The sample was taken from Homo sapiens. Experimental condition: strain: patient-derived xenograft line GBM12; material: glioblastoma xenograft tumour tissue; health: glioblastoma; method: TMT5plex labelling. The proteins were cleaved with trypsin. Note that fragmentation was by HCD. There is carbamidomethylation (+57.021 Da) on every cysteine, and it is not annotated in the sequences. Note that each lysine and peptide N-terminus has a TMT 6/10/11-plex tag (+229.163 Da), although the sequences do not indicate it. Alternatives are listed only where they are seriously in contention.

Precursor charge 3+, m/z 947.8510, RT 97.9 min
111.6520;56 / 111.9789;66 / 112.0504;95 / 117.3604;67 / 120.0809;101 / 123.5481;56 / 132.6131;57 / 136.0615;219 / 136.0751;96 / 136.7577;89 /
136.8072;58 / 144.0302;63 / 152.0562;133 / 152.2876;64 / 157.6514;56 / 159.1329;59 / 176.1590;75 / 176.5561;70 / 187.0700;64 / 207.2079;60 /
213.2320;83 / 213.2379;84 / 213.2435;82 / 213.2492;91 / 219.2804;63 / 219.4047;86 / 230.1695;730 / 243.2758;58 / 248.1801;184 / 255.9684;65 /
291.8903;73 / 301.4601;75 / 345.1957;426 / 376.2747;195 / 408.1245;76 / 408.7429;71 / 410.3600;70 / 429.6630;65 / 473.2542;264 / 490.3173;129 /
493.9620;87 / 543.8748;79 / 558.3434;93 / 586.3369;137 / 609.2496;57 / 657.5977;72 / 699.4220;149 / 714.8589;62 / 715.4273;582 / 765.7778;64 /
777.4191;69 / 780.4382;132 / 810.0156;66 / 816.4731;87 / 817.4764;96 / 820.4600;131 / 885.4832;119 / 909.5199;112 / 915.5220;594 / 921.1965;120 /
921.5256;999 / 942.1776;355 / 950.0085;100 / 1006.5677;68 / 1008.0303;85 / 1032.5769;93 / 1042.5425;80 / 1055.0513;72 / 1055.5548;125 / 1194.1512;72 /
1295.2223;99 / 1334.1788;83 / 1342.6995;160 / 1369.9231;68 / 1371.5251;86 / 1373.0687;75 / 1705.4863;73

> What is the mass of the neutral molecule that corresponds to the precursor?
Using (m/z − 1.00728) × 3, the mass is 2840.531 Da.

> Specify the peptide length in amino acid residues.
The peptide is 17 residues long.

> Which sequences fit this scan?
  DQLIY(ph)NLLKEEQTPQNK: 0.99

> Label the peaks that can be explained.
376.2747 = y1 +K | 490.3173 = y2 +N | 715.4273 = y4 +PQ | 816.4731 = y5 +T | 408.7429 = y5^2 | 780.4382 = y9^2 | 345.1957 = b1 +D | 473.2542 = b2 +Q | 586.3369 = b3 +L | 699.4220 = b4 +I | 820.4600 = b9^2 | 1055.5548 = y7-H2O | 1055.0513 = b13-H2O^2 | 558.3434 = a3 | 942.1776 = p-NH3^3 | 136.0751 = imm(Y) | 230.1695 = whole tag

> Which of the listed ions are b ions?
b1, b2, b3, b4 and b9.